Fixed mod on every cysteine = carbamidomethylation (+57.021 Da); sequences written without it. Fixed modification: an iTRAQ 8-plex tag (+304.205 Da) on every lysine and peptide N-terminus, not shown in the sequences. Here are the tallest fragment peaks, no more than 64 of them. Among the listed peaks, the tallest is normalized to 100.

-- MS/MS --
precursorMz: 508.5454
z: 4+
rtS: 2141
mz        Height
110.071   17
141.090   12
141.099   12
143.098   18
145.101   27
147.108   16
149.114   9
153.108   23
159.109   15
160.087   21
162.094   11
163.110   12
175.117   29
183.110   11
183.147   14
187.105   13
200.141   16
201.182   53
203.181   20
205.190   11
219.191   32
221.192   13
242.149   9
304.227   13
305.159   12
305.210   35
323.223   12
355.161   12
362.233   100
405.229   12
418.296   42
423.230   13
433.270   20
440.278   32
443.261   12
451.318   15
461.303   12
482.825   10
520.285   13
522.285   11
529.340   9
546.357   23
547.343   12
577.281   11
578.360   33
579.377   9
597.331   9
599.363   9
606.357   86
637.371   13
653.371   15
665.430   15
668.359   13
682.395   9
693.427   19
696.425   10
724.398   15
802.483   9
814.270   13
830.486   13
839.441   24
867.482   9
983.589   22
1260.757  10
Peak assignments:
418.296	b1
305.210	tag ion
175.117	y1
839.441	y7
724.398	y6
423.230	y3
637.371	y5
405.229	y3-H2O
547.343	b4++
305.159	y2-NH3
482.825	b3++
Possible peptides: {"IKNEVDSTLTFR": "secure, 99%"}
PTMs: only the fixed ones
Calculated monoisotopic mass: 2030.1622 Da
Error: -4.8 ppm
Bond coverage: 8 of 11
Precursor neutral mass: 2030.152 Da

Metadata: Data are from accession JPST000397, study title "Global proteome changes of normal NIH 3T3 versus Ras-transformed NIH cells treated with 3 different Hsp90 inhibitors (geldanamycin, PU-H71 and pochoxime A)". Organism(s): Mus musculus. Enzyme: trypsin. These spectra were measured on TripleTOF 5600.